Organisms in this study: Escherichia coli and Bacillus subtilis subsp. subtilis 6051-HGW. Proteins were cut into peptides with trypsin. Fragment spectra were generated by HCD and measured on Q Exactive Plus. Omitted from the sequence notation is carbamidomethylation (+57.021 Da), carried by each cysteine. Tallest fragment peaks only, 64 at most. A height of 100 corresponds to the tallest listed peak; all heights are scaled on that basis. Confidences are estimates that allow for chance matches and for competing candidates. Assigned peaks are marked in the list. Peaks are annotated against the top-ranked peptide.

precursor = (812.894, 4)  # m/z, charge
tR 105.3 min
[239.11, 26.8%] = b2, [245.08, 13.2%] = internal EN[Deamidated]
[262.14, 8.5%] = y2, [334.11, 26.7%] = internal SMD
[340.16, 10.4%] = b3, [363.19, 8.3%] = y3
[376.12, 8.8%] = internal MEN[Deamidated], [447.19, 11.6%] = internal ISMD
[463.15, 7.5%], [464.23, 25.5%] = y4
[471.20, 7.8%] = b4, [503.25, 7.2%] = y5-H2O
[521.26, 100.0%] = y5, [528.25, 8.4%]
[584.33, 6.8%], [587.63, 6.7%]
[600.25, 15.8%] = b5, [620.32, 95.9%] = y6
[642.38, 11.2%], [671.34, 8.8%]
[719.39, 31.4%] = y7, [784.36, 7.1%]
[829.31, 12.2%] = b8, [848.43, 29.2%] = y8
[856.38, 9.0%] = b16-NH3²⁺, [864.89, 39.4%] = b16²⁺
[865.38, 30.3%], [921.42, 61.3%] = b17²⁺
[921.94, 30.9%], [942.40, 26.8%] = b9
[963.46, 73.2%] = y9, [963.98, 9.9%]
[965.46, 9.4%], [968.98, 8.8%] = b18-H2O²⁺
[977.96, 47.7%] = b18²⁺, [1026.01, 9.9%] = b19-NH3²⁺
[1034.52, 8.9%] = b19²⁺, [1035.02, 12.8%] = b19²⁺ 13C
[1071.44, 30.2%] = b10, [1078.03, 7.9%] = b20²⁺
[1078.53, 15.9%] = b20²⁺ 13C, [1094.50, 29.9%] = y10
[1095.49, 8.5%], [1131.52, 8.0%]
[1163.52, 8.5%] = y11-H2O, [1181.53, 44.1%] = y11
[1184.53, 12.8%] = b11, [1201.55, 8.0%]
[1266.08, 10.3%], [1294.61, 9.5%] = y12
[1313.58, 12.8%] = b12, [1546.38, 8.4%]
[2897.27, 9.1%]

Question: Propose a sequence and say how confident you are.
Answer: THTMEN[Deamidated]GGIELETGKELIISMDEVVGTTDK
Posterior probability: 0.95